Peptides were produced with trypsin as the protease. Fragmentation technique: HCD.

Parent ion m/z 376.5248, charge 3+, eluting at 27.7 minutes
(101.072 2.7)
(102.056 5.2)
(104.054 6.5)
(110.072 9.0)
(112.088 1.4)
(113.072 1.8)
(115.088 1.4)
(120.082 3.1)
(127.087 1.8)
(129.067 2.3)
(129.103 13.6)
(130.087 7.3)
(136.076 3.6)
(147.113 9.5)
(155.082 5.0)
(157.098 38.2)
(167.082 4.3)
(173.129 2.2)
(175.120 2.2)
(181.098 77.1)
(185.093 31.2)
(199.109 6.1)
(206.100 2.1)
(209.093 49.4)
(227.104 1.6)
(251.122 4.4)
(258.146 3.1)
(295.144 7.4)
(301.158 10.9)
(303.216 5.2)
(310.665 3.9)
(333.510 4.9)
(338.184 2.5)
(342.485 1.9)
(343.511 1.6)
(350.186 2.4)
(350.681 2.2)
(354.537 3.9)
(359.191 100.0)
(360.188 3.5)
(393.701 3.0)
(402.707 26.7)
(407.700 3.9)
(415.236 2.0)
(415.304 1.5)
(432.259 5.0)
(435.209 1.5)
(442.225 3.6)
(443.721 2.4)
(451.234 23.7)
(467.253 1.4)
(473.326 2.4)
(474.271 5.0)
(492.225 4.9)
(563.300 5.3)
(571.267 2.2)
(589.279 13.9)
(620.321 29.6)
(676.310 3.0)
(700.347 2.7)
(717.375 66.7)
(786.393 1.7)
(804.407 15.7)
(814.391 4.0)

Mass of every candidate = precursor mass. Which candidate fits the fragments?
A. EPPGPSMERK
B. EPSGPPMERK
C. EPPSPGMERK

Which one? C, EPPSPGMERK. How many b and y ions does each candidate match? 8 for A, 6 for B and 12 for C.

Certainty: 99%
Peaks accounted for: y1+ 147.113, y2+ 303.216, y3+ 432.259, y4+ 563.300, y5+ 620.321, y5++ 310.665, y6+ 717.375, y6++ 359.191, y7+ 804.407, y7++ 402.707, y8++ 451.234, y8+++ 301.158, y9+++ 333.510, b2+ 227.104, y1-H2O+ 129.103, y1-NH3+ 130.087, y3-NH3+ 415.236, y6-NH3+ 700.347, y6-H2O++ 350.186, y6-NH3++ 350.681, y7-H2O+ 786.393, y7-H2O++ 393.701, y8-H2O++ 442.225, b2-H2O+ 209.093, a1+ 102.056, a2+ 199.109, internal PG-CO 127.087, internal PG 155.082, internal PS-CO 157.098, internal PS-H2O 167.082, internal PS 185.093, internal PGMER 571.267, immonium M 104.054, immonium R-NH3 112.088